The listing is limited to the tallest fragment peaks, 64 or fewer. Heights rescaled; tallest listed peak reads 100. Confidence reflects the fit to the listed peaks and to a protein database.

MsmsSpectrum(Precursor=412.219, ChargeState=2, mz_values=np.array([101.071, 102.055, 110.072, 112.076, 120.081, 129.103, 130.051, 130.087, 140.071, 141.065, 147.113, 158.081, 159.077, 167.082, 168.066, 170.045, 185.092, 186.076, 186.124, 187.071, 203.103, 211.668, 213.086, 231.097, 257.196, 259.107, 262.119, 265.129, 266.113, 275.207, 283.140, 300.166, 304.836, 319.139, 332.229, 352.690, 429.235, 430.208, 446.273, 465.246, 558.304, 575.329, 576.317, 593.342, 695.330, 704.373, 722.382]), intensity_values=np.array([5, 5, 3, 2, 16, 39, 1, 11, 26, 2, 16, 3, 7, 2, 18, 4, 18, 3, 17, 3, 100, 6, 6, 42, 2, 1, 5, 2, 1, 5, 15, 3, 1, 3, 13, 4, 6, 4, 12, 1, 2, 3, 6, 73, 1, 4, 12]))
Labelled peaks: a2 (203.103), y5 (593.342), b2 (231.097), y1-H2O (129.103), internal-GK (186.124), y1 (147.113), immonium F (120.081), y3 (332.229), y6 (722.382), y4 (446.273), y1-NH3 (130.087), b2-H2O (213.086), y5-NH3 (576.317), immonium E (102.055), internal-FN (262.119), y2 (275.207), y6-H2O²⁺ (352.690), y6-H2O (704.373), internal-NGK (300.166), internal-FNG (319.139), y2-H2O (257.196)
Match: TEFNGKK
Confidence: 0.99
Not ruled out: none in contention
Mods: none
Chemical formula: C36H58N10O12
Share of listed intensity explained: 74%
Backbone bonds with an ion: 6 of 6
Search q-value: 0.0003

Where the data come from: The sample comes from Bacillus subtilis subsp. subtilis str. 168. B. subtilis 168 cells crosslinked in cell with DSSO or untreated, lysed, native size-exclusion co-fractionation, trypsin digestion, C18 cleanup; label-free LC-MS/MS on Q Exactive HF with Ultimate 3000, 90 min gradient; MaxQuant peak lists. Sample details: strain: 168. The digesting enzyme was trypsin.